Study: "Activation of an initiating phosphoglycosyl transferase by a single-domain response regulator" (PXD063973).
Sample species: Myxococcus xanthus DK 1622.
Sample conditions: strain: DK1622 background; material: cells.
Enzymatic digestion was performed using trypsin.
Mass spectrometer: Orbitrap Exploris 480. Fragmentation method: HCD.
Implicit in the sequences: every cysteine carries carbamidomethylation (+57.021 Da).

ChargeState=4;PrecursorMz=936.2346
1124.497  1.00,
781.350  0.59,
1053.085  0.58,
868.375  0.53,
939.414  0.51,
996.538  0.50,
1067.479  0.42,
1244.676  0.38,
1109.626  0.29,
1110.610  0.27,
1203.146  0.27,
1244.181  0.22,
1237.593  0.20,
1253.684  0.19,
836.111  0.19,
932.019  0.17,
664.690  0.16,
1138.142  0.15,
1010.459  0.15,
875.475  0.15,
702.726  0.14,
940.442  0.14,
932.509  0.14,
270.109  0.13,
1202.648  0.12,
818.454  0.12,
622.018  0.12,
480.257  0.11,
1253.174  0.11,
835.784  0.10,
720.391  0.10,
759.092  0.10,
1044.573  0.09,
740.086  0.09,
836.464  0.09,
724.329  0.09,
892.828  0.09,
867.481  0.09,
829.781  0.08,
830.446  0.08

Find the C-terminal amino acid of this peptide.
Arginine, symbol R.

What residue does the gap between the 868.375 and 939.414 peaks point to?
Taking the difference yields 71.039, in agreement with alanine (A), residue mass 71.037.

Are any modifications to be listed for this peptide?
Modifications to report: none.

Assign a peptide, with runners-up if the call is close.
VDQIKDAGLKLEEPVNLELLGETLGGAASGEDTGFR [firm, 99%]

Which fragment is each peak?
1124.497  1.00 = y12,
781.350  0.59 = y7,
1053.085  0.58 = b19++,
868.375  0.53 = y8,
939.414  0.51 = y9,
996.538  0.50 = b18++,
1067.479  0.42 = y11,
1244.676  0.38 = b23-NH3++,
1109.626  0.29 = b20++,
1110.610  0.27 = ?,
1203.146  0.27 = b22++ 13C,
1244.181  0.22 = b23-H2O++,
1237.593  0.20 = y13,
1253.684  0.19 = b23++ 13C,
836.111  0.19 = b23+++ 13C,
932.019  0.17 = b17++,
664.690  0.16 = b18+++,
1138.142  0.15 = b21++,
1010.459  0.15 = y10,
875.475  0.15 = b16++,
702.726  0.14 = ?,
940.442  0.14 = ?,
932.509  0.14 = ?,
270.109  0.13 = ?,
1202.648  0.12 = b22++,
818.454  0.12 = b15++,
622.018  0.12 = ?,
480.257  0.11 = y4,
1253.174  0.11 = b23++,
835.784  0.10 = b23+++,
720.391  0.10 = b13++,
759.092  0.10 = b21+++,
1044.573  0.09 = b19-NH3++,
740.086  0.09 = b20+++,
836.464  0.09 = ?,
724.329  0.09 = y6,
892.828  0.09 = ?,
867.481  0.09 = ?,
829.781  0.08 = ?,
830.446  0.08 = ?